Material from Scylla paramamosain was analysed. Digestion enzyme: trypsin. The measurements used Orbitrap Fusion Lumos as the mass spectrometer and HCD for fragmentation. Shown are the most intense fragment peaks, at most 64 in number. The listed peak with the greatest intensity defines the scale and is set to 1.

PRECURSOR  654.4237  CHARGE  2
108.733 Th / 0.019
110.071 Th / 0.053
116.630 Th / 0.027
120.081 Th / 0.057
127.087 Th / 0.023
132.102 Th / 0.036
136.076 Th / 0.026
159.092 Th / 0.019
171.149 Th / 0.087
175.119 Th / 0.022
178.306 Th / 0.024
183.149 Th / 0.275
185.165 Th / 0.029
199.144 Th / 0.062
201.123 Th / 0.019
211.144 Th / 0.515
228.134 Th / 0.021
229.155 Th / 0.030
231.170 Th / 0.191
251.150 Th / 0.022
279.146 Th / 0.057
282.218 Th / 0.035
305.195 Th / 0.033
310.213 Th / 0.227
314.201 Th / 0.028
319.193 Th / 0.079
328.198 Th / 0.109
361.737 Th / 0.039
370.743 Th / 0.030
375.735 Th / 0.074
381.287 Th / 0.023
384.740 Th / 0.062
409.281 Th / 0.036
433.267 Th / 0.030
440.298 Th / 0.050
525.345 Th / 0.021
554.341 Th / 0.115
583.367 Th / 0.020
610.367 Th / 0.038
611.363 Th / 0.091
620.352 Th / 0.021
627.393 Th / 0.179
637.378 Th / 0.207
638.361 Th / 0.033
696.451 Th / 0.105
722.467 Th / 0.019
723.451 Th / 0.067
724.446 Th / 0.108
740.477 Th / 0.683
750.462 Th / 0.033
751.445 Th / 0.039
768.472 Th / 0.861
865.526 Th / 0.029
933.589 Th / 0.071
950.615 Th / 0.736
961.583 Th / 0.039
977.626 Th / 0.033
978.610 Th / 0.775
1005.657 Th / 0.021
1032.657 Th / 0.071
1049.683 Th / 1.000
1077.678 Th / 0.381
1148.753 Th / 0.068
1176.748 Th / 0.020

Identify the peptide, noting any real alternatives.
RGIINTIPLVVL (secure, 99%)

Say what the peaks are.
132.10 -> y1 | 231.17 -> y2 | 310.21 -> int(PLV) | 319.19 -> b6-H2O++ | 328.20 -> b6++ | 375.74 -> b7-H2O++ | 384.74 -> b7++ | 409.28 -> int(PLVV) | 433.27 -> b8++ | 440.30 -> b4 | 554.34 -> b5 | 637.38 -> b6-H2O | 638.36 -> b6-NH3 | 740.48 -> a7 | 750.46 -> b7-H2O | 751.45 -> b7-NH3 | 768.47 -> b7 | 865.53 -> b8 | 950.62 -> a9 | 961.58 -> b9-NH3 | 978.61 -> b9 | 1049.68 -> a10 | 1077.68 -> b10 | 1148.75 -> a11 | 1176.75 -> b11